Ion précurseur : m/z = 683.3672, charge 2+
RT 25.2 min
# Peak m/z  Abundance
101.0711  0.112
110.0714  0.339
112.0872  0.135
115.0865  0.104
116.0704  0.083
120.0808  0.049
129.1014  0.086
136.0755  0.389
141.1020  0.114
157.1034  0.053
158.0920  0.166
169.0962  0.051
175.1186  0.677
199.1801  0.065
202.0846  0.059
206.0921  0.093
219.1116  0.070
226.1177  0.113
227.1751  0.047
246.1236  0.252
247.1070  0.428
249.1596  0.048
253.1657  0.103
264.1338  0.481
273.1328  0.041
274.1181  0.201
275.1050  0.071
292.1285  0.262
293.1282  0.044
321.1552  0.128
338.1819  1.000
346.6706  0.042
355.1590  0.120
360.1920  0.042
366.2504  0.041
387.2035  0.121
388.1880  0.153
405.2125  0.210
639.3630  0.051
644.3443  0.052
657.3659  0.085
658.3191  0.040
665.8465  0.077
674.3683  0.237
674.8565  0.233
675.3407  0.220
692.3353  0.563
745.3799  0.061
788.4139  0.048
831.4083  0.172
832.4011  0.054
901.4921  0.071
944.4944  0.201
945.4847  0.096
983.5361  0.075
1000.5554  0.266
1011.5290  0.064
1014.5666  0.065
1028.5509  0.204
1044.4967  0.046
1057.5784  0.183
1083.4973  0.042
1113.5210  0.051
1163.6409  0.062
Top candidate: QYLLRPQEYR
Estimated confidence: high
Monoisotopic mass: 1364.7201 Da | Error: -0.2 ppm | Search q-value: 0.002 | Neutral mass: 1364.720 Da
Fragment matches:
mz,ion
338.1819,y2
175.1186,y1
692.3353,y5
264.1338,a2
136.0755,imm Y
1000.5554,a8
292.1285,b2
674.8565,precursor-NH3²⁺
405.2125,b3
1028.5509,b8
944.4944,y7-NH3
274.1181,b2-H2O
1057.5784,y8-NH3
831.4083,y6-NH3
158.0920,y1-NH3
388.1880,b3-NH3
112.0872,imm R-NH3
321.1552,y2-NH3
387.2035,b3-H2O
355.1590,int. PQE
226.1177,int. PQ
101.0711,a1
657.3659,b5-NH3
275.1050,b2-NH3
199.1801,int. LL-CO
1011.5290,b8-NH3
227.1751,int. LL
346.6706,y5²⁺

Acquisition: The sample analysed here came from Mus musculus. Experimental condition: strain: C57BL/6J; material: retina; extract: global proteome (no glycan enrichment). Enzymatic digestion was performed using trypsin. The spectra come from LTQ Orbitrap Velos, and fragmentation was by HCD.